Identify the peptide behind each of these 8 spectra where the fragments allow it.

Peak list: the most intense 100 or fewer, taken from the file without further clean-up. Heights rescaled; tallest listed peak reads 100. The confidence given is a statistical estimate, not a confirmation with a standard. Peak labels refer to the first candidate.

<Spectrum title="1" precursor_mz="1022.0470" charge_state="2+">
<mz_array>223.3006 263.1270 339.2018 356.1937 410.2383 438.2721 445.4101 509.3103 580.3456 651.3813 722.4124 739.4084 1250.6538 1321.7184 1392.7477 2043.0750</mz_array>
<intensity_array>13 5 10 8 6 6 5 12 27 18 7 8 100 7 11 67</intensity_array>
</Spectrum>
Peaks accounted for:
y16: 1250.6538
b7: 580.3456
b8: 651.3813
b6: 509.3103
b4: 339.2018
y9: 739.4084
b9: 722.4124
b5: 410.2383
int PVAVA: 438.2721
Potential peptides:
1. AAPVAVAAAAPAGGASAPAGGAAPAK (90%)
Molecular formula: C89H147N27O28; Explained intensity: 62%; Species: Nitrososphaera viennensis; Order not fixed by the main ion series: A1-V4, P11-A17, P18-K26

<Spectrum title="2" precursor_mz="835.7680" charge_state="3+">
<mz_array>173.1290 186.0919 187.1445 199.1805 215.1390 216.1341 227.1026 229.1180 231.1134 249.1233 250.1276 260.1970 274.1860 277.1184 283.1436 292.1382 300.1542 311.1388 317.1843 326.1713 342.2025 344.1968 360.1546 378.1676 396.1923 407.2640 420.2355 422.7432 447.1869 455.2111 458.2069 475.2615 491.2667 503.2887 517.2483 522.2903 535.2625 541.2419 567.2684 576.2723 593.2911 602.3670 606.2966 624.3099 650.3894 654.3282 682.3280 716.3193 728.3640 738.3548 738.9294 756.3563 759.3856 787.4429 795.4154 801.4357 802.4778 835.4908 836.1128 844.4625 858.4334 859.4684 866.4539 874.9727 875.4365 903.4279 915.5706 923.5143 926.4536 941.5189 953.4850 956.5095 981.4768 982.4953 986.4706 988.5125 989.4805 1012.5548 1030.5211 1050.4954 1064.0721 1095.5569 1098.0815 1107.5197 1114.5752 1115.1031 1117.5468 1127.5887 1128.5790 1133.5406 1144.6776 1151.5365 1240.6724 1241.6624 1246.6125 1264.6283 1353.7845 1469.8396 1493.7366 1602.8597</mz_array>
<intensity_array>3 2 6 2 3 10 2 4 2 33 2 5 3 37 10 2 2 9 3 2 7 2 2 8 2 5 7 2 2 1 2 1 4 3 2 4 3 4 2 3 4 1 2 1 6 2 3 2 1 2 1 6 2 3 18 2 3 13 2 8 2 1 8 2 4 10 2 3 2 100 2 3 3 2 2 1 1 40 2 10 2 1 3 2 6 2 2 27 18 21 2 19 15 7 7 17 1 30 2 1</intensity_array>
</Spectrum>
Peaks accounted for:
y8: 941.5189
y9: 1012.5548
b2: 277.1184
a2: 249.1233
y10: 1127.5887
b9-H2O: 1133.5406
b9: 1151.5365
b10: 1264.6283
y11: 1240.6724
b7: 903.4279
int YF-CO: 283.1436
b8: 1050.4954
int SK: 216.1341
int YF: 311.1388
y7: 844.4625
y15-NH3++: 866.4539
b3: 378.1676
int LID: 342.2025
int PGHK: 420.2355
b10-H2O: 1246.6125
int TL-CO: 187.1445
y5: 650.3894
b6: 756.3563
y19++: 1114.5752
y3: 407.2640
y2: 260.1970
b5: 593.2911
y4: 522.2903
int ID: 229.1180
int TL: 215.1390
y6: 787.4429
int PGHKDF: 682.3280
y8-H2O: 923.5143
y5-NH3++: 317.1843
y16++: 956.5095
b9++: 576.2723
int PGHKD: 535.2625
y14++: 801.4357
b6-H2O: 738.3548
a2 M+1: 250.1276
int IDA: 300.1542
int YFF: 458.2069
int FFT: 396.1923
b9-H2O++: 567.2684
b4-H2O: 447.1869
int PGH: 292.1382
y15++: 874.9727
b3-H2O: 360.1546
y18++: 1064.0721
y7++: 422.7432
b10-NH3++: 624.3099
a6: 728.3640
Potential peptides:
1. FETSKYFFTLIDAPGHKDFIK as its M+1 isotope (99%)
Molecular formula: C121H174N26O32; Explained intensity: 74%; Species: Nitrososphaera viennensis; Order not fixed by the main ion series: F1-E2, S4-K5, I20-K21

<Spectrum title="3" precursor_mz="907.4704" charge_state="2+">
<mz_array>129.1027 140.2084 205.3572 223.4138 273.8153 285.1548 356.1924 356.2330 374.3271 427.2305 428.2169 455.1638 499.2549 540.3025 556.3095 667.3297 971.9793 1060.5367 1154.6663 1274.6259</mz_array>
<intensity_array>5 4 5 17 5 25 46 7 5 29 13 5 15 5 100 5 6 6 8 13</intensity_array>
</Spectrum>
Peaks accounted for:
y5: 556.3095
b4: 356.1924
b5: 427.2305
b3: 285.1548
y11: 1274.6259
y9: 1060.5367
a1: 129.1027
Potential peptides:
1. [+43.0058]-LAGAALDVFEVEPPTNK (40%)

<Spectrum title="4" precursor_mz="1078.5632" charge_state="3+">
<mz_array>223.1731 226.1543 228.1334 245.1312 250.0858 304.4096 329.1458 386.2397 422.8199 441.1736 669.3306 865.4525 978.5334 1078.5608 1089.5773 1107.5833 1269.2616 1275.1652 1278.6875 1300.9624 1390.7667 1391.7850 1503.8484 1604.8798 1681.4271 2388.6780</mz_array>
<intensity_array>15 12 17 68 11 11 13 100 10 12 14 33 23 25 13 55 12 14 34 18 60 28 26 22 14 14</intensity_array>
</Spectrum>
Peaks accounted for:
y4: 386.2397
b2: 245.1312
y12: 1390.7667
y10: 1107.5833
y8: 865.4525
y13: 1503.8484
p+++: 1078.5608
y9: 978.5334
int NL: 228.1334
b6-NH3: 669.3306
int VDN: 329.1458
y10-H2O: 1089.5773
Potential peptides:
1. MLVDNLGDVTITNDGATILK[+42.0106]EIDVQHPAAK (40%)

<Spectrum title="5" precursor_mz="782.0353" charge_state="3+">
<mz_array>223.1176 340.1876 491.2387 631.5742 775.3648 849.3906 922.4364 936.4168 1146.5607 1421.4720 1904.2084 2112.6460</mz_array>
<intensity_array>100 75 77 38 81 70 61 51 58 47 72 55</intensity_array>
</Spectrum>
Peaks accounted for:
y7: 775.3648
y5: 491.2387
int PLE: 340.1876
b7: 849.3906
y8: 922.4364
b10: 1146.5607
b8: 936.4168
Potential peptides:
1. [+43.0058]-SNYRDGLSPLEFFFHAMGGR (30%)

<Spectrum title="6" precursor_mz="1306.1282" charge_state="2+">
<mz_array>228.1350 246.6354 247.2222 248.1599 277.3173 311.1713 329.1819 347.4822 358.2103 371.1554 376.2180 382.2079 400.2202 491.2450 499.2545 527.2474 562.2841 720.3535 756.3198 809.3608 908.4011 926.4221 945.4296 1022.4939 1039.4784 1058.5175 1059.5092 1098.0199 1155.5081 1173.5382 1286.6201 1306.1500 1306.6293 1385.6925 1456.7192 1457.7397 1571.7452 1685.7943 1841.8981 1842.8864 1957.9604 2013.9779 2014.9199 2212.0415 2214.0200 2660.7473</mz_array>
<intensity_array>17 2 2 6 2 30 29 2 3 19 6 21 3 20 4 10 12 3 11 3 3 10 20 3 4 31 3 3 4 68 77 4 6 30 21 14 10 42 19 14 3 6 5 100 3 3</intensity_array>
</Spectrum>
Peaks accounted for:
y23: 2212.0415
y13: 1286.6201
y12: 1173.5382
y17: 1685.7943
y11: 1058.5175
y14: 1385.6925
b3-H2O: 311.1713
b3: 329.1819
b4-H2O: 382.2079
y15: 1456.7192
y10: 945.4296
y4: 491.2450
int PTGD: 371.1554
y19: 1841.8981
b2: 228.1350
y19 M+1: 1842.8864
y5: 562.2841
y16: 1571.7452
int PTGDGV: 527.2474
y3: 376.2180
y2: 248.1599
y3-H2O: 358.2103
y7: 720.3535
y23-NH3++: 1098.0199
b11-H2O: 1022.4939
b4: 400.2202
Potential peptides:
1. INTAPTGDGVNDAVIDLN[-17.0265]GASAADQTK (70%)

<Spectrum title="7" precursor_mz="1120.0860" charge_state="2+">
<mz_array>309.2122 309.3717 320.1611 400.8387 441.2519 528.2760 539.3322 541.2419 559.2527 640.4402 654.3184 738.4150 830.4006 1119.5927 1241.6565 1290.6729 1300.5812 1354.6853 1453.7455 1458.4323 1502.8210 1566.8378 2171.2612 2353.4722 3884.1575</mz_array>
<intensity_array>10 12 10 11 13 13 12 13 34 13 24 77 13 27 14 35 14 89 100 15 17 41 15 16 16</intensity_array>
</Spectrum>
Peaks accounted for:
y13: 1453.7455
y12: 1354.6853
y6: 738.4150
y14: 1566.8378
b5: 559.2527
p++: 1119.5927
b6-H2O: 654.3184
y3: 441.2519
y4: 528.2760
b5-H2O: 541.2419
Potential peptides:
1. WGTVDILVNNAGLM[+15.9949]PLSFFK as its M+1 isotope (90%)
Molecular formula: C105H160N24O28S; Explained intensity: 66%; Species: Nitrososphaera viennensis; Order not fixed by the main ion series: W1-D5, N9-M14, P15-L16, F18-K20

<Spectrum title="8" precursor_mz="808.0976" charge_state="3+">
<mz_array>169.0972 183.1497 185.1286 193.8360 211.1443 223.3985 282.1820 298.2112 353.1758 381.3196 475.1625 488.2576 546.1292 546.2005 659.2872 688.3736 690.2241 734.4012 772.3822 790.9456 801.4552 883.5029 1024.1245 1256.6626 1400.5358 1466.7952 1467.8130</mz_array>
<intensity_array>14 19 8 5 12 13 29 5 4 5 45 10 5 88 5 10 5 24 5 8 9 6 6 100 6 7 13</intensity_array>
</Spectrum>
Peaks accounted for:
y12: 1256.6626
b5: 546.2005
b4: 475.1625
int PAL: 282.1820
int LP-CO: 183.1497
int PA: 169.0972
int LP: 211.1443
y5: 488.2576
y7: 688.3736
y8: 801.4552
int AL: 185.1286
y14: 1466.7952
b6: 659.2872
int ALI: 298.2112
Potential peptides:
1. C[+39.9949]FSPALIALPLPDDKLTVGAANR (35%)

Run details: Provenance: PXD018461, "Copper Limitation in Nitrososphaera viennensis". Species: Nitrososphaera viennensis EN76. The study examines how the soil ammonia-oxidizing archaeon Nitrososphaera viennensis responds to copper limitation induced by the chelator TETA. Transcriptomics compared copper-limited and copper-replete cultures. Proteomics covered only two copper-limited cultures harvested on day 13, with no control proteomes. Protease: trypsin. The instrument used was Q Exactive Plus. Processing: isotope clusters collapsed and converted to charge 1; other peaks left as measured.